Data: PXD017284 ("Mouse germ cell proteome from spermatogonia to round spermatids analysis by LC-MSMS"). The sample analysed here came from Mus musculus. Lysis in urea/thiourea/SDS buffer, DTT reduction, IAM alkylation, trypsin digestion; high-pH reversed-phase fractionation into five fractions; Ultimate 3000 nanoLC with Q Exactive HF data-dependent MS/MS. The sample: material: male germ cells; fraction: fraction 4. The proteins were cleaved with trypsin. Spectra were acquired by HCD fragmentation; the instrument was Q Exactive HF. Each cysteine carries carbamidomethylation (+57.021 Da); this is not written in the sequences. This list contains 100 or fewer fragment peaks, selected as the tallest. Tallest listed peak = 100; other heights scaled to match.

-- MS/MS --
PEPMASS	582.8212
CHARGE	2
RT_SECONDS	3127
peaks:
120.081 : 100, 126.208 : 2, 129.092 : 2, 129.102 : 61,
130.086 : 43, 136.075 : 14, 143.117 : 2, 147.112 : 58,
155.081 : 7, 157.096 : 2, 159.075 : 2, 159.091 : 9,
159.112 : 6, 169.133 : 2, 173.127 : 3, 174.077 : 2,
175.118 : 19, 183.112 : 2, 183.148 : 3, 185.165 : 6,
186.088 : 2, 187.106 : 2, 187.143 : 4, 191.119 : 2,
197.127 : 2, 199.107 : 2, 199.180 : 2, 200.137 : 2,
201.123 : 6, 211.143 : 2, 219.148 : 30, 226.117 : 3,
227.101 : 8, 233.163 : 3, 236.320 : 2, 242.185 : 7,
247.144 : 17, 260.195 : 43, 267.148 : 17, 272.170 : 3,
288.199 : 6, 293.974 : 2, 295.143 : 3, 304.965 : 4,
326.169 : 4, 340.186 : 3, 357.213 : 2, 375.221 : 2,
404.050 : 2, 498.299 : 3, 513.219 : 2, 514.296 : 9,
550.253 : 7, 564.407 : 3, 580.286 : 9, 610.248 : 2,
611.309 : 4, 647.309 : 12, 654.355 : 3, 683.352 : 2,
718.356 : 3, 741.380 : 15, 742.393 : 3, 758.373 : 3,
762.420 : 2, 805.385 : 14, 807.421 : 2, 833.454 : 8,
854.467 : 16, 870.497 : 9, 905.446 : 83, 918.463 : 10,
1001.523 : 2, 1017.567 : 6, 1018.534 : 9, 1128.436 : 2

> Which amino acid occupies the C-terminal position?
K, that is, lysine.

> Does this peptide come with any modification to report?
No modification to report.

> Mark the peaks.
120.081	Imm-F
129.102	y1-H2O+
130.086	y1-NH3+
147.112	y1+
183.148	int. PL-CO
211.143	int. PL
242.185	y2-H2O+
260.195	y2+
267.148	a2+
295.143	b2+
326.169	int. PLD
357.213	y3-H2O+
375.221	y3+
580.286	b4+
870.497	y7+
905.446	b7+
1017.567	y8+
1018.534	b8+

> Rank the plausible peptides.
FFERPLDLK
Estimated confidence: 99%

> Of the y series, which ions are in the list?
y1, y2, y3, y7 and y8.